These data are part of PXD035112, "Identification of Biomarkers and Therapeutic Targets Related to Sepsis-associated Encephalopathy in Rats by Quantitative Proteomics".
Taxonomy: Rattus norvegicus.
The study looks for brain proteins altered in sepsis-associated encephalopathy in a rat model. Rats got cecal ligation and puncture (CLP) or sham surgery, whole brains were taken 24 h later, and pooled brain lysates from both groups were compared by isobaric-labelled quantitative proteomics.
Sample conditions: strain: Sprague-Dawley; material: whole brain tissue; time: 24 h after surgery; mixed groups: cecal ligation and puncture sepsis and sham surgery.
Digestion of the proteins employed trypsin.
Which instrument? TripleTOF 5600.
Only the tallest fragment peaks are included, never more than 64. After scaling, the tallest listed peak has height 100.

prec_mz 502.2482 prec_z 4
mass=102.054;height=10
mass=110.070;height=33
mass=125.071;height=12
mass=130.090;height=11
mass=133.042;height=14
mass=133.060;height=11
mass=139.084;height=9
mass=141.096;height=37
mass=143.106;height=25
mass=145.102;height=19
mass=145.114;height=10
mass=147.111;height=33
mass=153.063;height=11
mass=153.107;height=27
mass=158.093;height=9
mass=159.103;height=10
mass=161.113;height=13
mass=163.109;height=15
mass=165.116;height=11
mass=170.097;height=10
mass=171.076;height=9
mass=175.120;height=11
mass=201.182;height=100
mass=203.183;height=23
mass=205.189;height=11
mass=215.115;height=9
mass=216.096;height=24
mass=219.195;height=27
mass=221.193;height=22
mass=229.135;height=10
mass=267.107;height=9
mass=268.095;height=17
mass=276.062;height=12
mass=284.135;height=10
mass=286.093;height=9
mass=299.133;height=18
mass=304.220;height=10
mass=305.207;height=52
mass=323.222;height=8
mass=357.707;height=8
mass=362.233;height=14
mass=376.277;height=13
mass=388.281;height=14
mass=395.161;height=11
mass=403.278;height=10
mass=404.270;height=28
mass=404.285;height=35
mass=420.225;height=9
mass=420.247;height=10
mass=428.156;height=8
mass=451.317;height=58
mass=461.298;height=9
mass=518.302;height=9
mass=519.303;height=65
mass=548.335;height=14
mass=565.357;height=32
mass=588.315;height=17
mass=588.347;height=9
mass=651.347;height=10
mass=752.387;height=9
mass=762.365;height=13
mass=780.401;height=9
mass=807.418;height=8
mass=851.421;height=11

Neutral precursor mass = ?
The expression (m/z − 1.00728) × 4 evaluates to 2004.964 Da.

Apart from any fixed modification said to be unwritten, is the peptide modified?
Yes. Modification list: an iTRAQ 8-plex tag on the N-terminus, carbamidomethylation on C3, carbamidomethylation on C10 and an iTRAQ 8-plex tag on K12.

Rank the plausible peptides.
1. [iTRAQ8plex]-VDC[Carbamidomethyl]TANTNTC[Carbamidomethyl]NK[iTRAQ8plex] (prob. 0.99)

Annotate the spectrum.
133.042 is C(cam) immonium, 404.285 is b1, 451.317 is y1, 519.303 is b2, 548.335 is y2-NH3, 565.357 is y2, 651.347 is a3, 752.387 is a4, 762.365 is b4-H2O, 780.401 is b4, 851.421 is b5

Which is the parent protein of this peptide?
Protein disulfide-isomerase A3 (Pdia3, P11598), residues 83 to 94.

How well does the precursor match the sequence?
The theoretical value, m/z 502.2527, yields a relative error of -9.0 ppm.

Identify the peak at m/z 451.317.
The identity of the m/z 451.317 peak is y1: the last residue (K), charge 1+.